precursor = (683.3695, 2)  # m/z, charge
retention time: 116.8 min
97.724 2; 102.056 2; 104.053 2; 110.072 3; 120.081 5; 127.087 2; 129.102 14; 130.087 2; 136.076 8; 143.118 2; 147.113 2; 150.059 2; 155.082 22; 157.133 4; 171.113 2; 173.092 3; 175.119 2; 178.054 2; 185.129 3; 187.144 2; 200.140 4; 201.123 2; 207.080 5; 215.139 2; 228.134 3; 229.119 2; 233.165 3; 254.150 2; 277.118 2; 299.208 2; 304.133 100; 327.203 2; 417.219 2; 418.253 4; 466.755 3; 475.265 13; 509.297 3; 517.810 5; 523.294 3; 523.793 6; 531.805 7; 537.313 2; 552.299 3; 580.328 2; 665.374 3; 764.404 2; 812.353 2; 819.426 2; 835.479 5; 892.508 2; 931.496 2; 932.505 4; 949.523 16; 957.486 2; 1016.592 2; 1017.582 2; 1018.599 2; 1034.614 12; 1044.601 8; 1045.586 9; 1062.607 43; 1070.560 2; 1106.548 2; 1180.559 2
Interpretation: LGKHTQGLNIPGM, probability 99%
Modified residues: none | Elemental formula: C59H100N18O17S | Mass error: +0.7 ppm | Cleavages seen: 9 of 12 | Protein: Nucleoid-associated protein SAV0479 (SAV0479, P67262) | Species: Staphylococcus aureus | Measured neutral mass: 1364.724 Da
Marked peaks: [(104.05, "immonium M"), (110.07, "immonium H"), (127.09, "internal PG-CO"), (143.12, "a2"), (150.06, "y1"), (155.08, "internal PG"), (171.11, "b2"), (200.14, "internal LN-CO"), (207.08, "y2"), (228.13, "internal LN"), (299.21, "b3"), (304.13, "y3"), (417.22, "y4"), (418.25, "b4-H2O"), (466.76, "b9-NH3²⁺"), (475.27, "b9²⁺"), (523.29, "b10-NH3²⁺"), (531.81, "b10²⁺"), (537.31, "b5"), (580.33, "b11²⁺"), (665.37, "b6"), (835.48, "b8"), (949.52, "b9"), (1034.61, "a10"), (1044.60, "b10-H2O"), (1045.59, "b10-NH3"), (1062.61, "b10")]

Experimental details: Taxonomy: Staphylococcus aureus. Cytoplasmic protein extracts from cells grown 6 h, trypsin digestion, label-free spectral count nanoLC-MS/MS (TripleTOF 5600 or Q Exactive), in triplicate. Proteins were subjected to digestion with trypsin.